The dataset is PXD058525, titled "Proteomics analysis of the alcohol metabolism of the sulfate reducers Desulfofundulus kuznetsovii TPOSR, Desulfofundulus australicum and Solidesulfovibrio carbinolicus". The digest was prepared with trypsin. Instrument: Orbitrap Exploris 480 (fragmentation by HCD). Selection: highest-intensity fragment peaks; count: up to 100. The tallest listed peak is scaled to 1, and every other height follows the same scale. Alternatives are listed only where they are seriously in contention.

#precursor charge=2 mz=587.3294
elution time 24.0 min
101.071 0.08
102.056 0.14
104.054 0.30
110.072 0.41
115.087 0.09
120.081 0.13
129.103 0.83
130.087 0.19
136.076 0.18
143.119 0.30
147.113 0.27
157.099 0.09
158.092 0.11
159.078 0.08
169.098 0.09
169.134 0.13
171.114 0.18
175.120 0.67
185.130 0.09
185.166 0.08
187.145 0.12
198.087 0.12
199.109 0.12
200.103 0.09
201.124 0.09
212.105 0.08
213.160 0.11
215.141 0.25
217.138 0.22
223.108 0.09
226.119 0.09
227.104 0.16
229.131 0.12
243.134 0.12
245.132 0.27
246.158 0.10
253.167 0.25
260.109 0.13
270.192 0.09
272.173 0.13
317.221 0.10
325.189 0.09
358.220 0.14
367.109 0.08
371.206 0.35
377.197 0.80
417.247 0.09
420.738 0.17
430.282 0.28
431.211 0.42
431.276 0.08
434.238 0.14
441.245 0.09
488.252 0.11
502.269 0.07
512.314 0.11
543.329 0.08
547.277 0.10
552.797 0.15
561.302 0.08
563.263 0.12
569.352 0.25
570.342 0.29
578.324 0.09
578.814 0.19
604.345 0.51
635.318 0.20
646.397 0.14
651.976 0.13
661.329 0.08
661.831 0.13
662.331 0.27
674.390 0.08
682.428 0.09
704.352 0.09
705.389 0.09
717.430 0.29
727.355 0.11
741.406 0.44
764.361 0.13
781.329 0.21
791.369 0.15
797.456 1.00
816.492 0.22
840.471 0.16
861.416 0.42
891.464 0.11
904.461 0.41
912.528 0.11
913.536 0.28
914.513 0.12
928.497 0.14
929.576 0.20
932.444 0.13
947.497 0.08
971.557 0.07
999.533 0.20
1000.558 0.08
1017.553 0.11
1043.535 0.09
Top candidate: LRLEVADMAR, probability 0.99
PTMs: none; Calculated mass: 1172.6336 Da; Mass error: +9.1 ppm; Explained intensity: 28%; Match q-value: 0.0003; From protein: histidine kinase (C3Y92_19760, A0A4P6HPX2); Position in protein: 314-323
Assigned peaks: 797.456 -> b7+, 377.197 -> y3+, 175.120 -> y1+, 904.461 -> y8+, 104.054 -> imm(M), 662.331 -> y6+, 253.167 -> b2-NH3+, 999.533 -> b9+, 578.814 -> precursor-NH3++, 791.369 -> y7+, 102.056 -> imm(E), 928.497 -> b8+, 563.263 -> y5+, 229.131 -> y2-NH3+, 158.092 -> y1-NH3+, 246.158 -> y2+, 1043.535 -> y9-NH3+, 682.428 -> b6+, 270.192 -> b2+, 578.324 -> precursor-H2O++